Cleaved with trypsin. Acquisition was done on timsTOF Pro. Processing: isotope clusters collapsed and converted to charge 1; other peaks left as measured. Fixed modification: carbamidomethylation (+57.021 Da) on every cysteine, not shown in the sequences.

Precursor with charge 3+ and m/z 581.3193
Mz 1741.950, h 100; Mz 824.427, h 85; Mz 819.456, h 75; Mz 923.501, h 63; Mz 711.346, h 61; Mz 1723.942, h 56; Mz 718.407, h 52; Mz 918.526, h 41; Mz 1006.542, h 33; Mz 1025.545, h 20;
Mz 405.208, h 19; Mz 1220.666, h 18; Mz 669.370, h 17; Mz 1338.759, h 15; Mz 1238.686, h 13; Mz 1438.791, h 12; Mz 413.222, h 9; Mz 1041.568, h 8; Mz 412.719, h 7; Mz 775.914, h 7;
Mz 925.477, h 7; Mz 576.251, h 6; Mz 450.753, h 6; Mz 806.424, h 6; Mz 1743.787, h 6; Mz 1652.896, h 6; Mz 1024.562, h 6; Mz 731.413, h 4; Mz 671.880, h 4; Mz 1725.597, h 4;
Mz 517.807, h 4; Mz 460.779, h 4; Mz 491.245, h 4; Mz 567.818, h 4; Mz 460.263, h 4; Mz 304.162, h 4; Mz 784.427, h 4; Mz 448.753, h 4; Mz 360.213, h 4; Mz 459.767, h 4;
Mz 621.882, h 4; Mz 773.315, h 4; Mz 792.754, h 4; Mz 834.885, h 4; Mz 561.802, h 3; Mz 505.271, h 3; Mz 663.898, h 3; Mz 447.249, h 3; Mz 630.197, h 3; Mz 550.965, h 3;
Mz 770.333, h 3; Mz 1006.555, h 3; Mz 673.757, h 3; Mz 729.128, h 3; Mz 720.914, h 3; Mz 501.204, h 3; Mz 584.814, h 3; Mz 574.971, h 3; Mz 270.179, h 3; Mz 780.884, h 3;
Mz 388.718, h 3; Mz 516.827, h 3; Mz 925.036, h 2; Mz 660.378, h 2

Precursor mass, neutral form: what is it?
1740.936 Da, found by subtracting 1.00728 from the m/z and multiplying the difference by 3.

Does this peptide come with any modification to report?
Yes: hydroxyisobutyrylation on K10.

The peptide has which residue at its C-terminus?
R = arginine.

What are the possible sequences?
* DFHTPIIVTK(hib)VTER, 90%

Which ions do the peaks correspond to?
y2 = 304.162; y3 = 405.208; b7^2+ = 412.719; y7-H2O^2+ = 450.753; y7^2+ = 459.767; b4 = 501.204; b11-H2O^2+ = 660.378; b11^2+ = 669.370; b6 = 711.346; y5 = 718.407; y12-H2O^2+ = 731.413; b13-NH3^2+ = 775.914; b13^2+ = 784.427; b7-H2O = 806.424; y6 = 819.456; b7 = 824.427; y7 = 918.526; b8 = 923.501; b9-H2O = 1006.542; b9 = 1024.562; b10-H2O = 1220.666; b10 = 1238.686; b12 = 1438.791; prec = 1741.950

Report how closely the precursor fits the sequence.
A theoretical m/z of 581.3210 puts the error at -2.8 ppm.

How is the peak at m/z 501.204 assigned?
m/z 501.204 is identified as b4, representing the first 4 residues (DFHT), charge 1+.